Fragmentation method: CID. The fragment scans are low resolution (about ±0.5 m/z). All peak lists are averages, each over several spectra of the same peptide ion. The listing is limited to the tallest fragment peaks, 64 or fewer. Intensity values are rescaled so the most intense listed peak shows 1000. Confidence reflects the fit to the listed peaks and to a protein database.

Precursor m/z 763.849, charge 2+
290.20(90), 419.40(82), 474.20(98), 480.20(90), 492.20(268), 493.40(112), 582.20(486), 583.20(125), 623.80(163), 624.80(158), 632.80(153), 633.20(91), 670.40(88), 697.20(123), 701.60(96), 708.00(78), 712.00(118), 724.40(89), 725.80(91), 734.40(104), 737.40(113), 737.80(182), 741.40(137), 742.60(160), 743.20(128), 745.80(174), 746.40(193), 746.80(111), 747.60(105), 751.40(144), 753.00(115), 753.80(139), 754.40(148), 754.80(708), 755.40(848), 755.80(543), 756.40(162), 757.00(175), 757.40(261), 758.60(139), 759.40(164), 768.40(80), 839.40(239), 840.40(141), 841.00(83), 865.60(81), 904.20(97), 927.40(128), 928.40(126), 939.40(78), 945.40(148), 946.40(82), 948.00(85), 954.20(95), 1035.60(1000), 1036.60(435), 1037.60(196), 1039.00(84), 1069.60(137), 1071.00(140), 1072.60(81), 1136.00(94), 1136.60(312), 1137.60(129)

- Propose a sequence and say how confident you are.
  1. DFQTPVAWYEDR: 99%

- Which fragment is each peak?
  y2 at 290.20, b4-H2O at 474.20, b4 at 492.20, b4 iso1 at 493.40, y4 at 582.20, y4 iso1 at 583.20, y10++ at 632.80, b6-H2O at 670.40, b7-H2O at 741.40, p-H2O++ at 754.80, b7 at 759.40, y5 at 768.40, y6 at 839.40, y6 iso1 at 840.40, b8-H2O at 927.40, b8 at 945.40, b8 iso1 at 946.40, y8 at 1035.60, y8 iso1 at 1036.60, y9 at 1136.60, y9 iso1 at 1137.60

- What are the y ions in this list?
  y2, y4, y5, y6, y8, y9 and y10.

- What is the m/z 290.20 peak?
  The signal at m/z 290.20 is annotated y2: the last 2 residues (DR), charge 1+.

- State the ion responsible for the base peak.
  At m/z 1035.60 the ion is y8, which denotes the last 8 residues (PVAWYEDR), charge 1+.

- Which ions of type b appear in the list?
  b4, b7 and b8.